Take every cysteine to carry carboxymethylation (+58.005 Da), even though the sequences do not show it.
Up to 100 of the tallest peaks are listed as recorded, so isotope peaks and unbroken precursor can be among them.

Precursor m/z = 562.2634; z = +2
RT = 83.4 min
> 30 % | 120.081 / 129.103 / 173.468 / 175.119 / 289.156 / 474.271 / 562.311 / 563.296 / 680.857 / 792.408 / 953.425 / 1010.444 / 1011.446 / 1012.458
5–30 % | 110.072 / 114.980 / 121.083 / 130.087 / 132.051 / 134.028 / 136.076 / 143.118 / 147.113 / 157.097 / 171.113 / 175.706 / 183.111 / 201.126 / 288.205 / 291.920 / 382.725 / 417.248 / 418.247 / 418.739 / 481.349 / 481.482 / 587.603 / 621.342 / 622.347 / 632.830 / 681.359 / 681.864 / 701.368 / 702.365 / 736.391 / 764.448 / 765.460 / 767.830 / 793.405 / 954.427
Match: IGCGNFGELR
Probability: 0.99
Next best: none close
Matched intensity: 47%
Residues whose order the peaks leave open: G4-N5
Peak identities:
* 120.081 = immonium F
* 121.083 = immonium F 13C
* 143.118 = a2
* 171.113 = b2
* 175.119 = y1
* 288.205 = y2
* 417.248 = y3
* 474.271 = y4
* 621.342 = y5
* 622.347 = y5 13C
* 792.408 = y7
* 793.405 = y7 13C
* 953.425 = y8
* 954.427 = y8 13C
* 1010.444 = y9
* 1011.446 = y9 13C
* 1012.458 = y9 13C2

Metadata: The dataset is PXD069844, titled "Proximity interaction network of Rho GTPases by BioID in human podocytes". This sample is of Homo sapiens origin. The sample: material: immortalized podocytes, streptavidin pulldown; treatment: BioID bait Rac1; genotype: wild type. Proteolytic enzyme: trypsin. The instrument was Orbitrap Fusion.